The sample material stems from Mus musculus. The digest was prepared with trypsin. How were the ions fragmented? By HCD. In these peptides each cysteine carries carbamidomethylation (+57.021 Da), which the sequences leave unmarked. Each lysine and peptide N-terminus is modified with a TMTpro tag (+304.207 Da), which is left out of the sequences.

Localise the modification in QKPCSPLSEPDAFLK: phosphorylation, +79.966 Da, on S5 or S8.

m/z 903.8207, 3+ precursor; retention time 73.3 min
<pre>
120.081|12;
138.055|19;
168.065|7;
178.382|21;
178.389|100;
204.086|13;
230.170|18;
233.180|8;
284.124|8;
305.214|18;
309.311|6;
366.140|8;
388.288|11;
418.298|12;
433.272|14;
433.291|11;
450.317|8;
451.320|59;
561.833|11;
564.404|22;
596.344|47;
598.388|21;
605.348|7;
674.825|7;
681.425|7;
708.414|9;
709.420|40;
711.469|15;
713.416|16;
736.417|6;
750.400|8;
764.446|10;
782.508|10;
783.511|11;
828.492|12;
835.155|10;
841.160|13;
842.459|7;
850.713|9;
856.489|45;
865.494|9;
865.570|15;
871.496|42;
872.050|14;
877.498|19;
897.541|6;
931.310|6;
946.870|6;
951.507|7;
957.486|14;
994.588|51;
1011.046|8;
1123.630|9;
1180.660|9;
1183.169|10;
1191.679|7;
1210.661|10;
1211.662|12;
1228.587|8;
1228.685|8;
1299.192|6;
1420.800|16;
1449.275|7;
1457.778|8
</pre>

The modified residue is S5: QKPCS(ph)PLSEPDAFLK. Ion evidence (b7 2+ at 750.400, y8 at 1210.661 and y10 at 1420.800) fits S5, not S8.

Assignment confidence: 0.99
Identified fragments: 451.32 (y1); 994.59 (y6); 596.34 (b5-H3PO4 2+); 564.40 (y2); 305.21 (intact tag); 1420.80 (y10); 865.57 (b2); 711.47 (y3); 433.27 (b1); 1211.66 (y8 iso1); 120.08 (immonium F); 433.29 (b2 2+); 561.83 (b4 2+); 1210.66 (y8); 782.51 (y4); 1123.63 (y7); 284.12 (int. PDA); 750.40 (b7 2+); 1191.68 (b5-H3PO4); 897.54 (y5)